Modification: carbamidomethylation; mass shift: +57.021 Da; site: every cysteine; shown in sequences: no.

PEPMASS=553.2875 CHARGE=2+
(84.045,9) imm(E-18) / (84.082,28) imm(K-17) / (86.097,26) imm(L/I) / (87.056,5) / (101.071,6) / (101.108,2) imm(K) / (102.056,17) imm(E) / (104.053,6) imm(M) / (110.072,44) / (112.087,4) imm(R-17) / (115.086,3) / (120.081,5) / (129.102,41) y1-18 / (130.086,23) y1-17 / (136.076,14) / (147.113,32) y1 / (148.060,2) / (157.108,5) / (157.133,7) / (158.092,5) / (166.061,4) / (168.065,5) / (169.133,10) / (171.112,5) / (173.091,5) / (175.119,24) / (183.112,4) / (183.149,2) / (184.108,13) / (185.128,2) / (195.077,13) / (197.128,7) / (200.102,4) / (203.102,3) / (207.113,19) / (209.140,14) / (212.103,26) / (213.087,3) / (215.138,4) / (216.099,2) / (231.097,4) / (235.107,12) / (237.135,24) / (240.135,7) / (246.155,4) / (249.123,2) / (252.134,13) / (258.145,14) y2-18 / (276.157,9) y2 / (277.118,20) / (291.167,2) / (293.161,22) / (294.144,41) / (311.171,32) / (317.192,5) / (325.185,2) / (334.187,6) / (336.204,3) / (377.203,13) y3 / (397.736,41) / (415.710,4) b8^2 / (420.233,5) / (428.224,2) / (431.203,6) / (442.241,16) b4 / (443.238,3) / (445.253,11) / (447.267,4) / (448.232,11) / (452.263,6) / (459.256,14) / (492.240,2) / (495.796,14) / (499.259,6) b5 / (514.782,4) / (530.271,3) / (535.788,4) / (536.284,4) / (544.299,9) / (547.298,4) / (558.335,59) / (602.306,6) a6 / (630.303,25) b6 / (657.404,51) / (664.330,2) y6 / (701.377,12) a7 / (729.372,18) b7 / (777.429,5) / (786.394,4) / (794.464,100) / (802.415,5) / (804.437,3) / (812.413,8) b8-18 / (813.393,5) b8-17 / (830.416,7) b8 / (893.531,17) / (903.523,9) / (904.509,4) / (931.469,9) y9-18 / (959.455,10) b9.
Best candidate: RGLDGMVTEK - 99%
Molecular formula: C45H80N14O16S
Theoretical neutral mass: 1104.5597 Da
Intensity explained: 29%
Backbone bonds with an ion: 6 of 9
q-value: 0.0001
Protein match: Lipoprotein (MXAN_4966, Q1D2K1)
Position in protein: 82-91
Protein's organism: Myxococcus xanthus
Residues whose order the peaks leave open: R1-D4
Apparently also in the isolation window: NPVHVLQAAR (2+), giving y1 175.119, b2 212.103, y2 246.155, b3 311.171, y3 317.192, y4 445.253, b4 448.232, b5 547.298, y5 558.335, y6 657.404, y7 794.464, y8 893.531

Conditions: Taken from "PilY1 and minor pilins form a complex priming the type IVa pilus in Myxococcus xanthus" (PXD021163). Sample: Myxococcus xanthus DK 1622. Experimental condition: strain: DK1622 derivative. Digestion of the proteins employed trypsin. Data acquired on Q Exactive.